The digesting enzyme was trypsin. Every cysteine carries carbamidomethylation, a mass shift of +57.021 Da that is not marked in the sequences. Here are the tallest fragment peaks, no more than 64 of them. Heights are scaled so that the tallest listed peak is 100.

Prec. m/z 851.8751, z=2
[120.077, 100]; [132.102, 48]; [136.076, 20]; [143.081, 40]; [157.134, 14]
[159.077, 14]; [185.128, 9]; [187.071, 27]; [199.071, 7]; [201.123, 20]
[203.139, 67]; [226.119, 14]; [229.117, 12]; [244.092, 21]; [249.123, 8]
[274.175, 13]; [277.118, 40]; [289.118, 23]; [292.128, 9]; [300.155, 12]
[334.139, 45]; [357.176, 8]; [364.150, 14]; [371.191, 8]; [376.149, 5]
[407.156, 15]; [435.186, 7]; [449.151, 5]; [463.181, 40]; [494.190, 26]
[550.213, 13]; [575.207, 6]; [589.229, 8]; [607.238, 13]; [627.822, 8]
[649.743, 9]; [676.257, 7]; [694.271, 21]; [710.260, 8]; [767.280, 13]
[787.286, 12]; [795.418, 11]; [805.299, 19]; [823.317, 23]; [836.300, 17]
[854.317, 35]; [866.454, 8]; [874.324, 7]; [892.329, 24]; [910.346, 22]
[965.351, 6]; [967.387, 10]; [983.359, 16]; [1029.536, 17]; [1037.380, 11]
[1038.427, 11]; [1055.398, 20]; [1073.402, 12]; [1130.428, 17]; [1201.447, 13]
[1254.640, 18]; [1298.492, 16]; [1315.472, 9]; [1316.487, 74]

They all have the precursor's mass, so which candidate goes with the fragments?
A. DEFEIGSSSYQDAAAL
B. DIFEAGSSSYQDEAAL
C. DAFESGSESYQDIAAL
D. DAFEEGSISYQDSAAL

C.

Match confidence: 99%
Ions assigned: [(132.102, "y1"), (203.139, "y2"), (274.175, "y3"), (187.071, "b2"), (334.139, "b3"), (463.181, "b4"), (550.213, "b5"), (607.238, "b6"), (694.271, "b7"), (910.346, "b9"), (1073.402, "b10"), (1316.487, "b12"), (185.128, "y2-H2O"), (589.229, "b6-H2O"), (676.257, "b7-H2O"), (805.299, "b8-H2O"), (892.329, "b9-H2O"), (1055.398, "b10-H2O"), (159.077, "a2"), (435.186, "a4"), (143.081, "int(AA)"), (201.123, "int(DI-CO)"), (229.117, "int(DI)"), (244.092, "int(QD)"), (249.123, "int(FE-CO)"), (277.118, "int(FE)"), (292.128, "int(YQ)"), (300.155, "int(DIA)"), (357.176, "int(QDI)"), (364.150, "int(FES)"), (371.191, "int(DIAA)"), (407.156, "int(YQD)"), (494.190, "int(SYQD)"), (136.076, "imm(Y)")]